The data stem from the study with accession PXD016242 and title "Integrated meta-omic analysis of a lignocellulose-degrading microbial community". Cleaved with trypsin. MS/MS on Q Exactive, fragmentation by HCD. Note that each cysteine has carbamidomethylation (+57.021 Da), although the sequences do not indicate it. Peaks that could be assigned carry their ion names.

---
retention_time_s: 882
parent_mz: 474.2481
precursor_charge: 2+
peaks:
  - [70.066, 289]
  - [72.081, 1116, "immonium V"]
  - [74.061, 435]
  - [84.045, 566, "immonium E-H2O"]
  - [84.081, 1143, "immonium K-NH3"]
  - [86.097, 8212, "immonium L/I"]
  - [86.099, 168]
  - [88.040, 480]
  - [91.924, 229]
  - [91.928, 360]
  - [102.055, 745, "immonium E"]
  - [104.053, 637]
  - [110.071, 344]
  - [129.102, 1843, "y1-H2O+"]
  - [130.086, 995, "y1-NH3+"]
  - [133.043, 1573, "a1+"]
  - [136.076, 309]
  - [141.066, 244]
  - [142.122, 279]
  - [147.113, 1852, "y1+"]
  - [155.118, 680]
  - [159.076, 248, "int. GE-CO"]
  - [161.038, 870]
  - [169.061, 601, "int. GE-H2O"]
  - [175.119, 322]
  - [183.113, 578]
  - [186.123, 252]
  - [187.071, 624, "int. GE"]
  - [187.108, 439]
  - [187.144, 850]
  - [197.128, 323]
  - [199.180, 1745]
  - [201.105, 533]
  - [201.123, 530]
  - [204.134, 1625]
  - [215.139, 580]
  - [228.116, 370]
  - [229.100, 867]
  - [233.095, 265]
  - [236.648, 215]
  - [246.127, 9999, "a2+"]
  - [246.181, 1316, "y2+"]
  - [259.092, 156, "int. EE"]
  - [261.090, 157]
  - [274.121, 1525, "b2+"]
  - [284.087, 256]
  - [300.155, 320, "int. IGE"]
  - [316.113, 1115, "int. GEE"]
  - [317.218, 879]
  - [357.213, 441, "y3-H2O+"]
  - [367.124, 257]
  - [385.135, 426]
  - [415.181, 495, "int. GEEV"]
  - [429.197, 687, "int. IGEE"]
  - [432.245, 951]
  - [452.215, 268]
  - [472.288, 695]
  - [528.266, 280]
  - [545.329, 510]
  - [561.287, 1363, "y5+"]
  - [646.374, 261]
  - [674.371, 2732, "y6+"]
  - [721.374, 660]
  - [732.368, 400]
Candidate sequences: {"CIIGEEVK": "98%"}
Modifications: only the fixed ones; Calculated mass: 946.4794 Da; Cleavages seen: 4 of 7; Source protein: Glucose-1-phosphate adenylyltransferase (glgC, A3DK82); Location: 345-352; Neutral mass: 946.482 Da; Order taken from the database: C1-I2, G4-E6